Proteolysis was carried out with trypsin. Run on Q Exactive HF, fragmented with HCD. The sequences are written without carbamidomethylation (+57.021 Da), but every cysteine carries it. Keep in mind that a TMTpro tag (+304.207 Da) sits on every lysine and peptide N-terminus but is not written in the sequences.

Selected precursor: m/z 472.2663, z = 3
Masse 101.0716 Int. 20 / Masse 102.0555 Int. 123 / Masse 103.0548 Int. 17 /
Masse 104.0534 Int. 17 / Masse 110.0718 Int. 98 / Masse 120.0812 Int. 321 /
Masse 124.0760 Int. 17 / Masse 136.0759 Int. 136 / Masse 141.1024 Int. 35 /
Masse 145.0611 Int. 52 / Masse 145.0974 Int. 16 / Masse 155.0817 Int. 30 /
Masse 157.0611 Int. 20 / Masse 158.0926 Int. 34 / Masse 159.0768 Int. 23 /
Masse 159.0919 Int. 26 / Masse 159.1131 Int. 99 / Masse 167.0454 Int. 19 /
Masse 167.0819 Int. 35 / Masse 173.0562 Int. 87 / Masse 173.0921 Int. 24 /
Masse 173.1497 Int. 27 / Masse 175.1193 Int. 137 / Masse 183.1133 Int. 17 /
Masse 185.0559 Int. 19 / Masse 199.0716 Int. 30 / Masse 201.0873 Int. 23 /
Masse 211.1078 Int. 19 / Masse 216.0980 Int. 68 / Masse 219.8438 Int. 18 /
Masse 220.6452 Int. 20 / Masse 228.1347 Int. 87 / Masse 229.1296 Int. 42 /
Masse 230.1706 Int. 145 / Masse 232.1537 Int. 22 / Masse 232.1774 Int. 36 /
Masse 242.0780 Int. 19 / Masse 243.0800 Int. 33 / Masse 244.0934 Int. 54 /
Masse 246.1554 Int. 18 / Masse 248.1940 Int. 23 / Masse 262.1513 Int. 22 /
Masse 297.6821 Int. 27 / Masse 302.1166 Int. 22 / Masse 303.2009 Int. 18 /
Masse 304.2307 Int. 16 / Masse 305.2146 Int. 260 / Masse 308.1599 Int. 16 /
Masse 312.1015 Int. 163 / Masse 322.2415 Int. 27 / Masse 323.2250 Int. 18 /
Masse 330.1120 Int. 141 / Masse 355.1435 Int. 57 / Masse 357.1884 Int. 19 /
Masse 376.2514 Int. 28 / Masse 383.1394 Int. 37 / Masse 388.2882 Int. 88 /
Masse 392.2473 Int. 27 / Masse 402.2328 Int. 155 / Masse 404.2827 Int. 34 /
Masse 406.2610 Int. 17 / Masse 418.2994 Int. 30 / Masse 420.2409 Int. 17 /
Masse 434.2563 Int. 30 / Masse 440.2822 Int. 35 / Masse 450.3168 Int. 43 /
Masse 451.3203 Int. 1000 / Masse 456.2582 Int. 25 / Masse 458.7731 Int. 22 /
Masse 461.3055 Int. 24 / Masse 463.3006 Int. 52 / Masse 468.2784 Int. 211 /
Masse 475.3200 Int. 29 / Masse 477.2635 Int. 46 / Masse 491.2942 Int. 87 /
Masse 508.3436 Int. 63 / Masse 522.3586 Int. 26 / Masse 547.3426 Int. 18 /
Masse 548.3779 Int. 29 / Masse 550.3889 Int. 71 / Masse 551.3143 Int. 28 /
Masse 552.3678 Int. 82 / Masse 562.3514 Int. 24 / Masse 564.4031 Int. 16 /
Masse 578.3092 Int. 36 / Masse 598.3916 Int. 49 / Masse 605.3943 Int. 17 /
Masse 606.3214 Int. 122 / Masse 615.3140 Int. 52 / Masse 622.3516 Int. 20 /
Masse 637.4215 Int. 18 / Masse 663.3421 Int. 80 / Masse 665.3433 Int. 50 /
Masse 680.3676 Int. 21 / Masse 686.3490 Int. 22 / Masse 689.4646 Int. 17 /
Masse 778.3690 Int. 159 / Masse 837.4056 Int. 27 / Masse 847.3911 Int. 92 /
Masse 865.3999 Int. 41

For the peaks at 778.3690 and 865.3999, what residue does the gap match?
The residue mass of serine (S) is 87.0320, which matches the gap of 87.0309.

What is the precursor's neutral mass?
1413.777 Da, where the mass equals 3 times (m/z − 1.00728).

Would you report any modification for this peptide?
No reportable modification.

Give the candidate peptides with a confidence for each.
WDGDSVK (prob. 0.99)

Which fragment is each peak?
159.0919: imm. W, 305.2146: intact tag, 451.3203: y1, 463.3006: a1, 491.2942: b1, 550.3889: y2, 606.3214: b2, 637.4215: y3, 663.3421: b3, 778.3690: b4, 837.4056: a5, 847.3911: b5-H2O, 865.3999: b5

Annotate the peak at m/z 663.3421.
mz=663.3421; ion=b3; description=the first 3 residues (WDG), charge 1+

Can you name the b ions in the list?
b1, b2, b3, b4 and b5.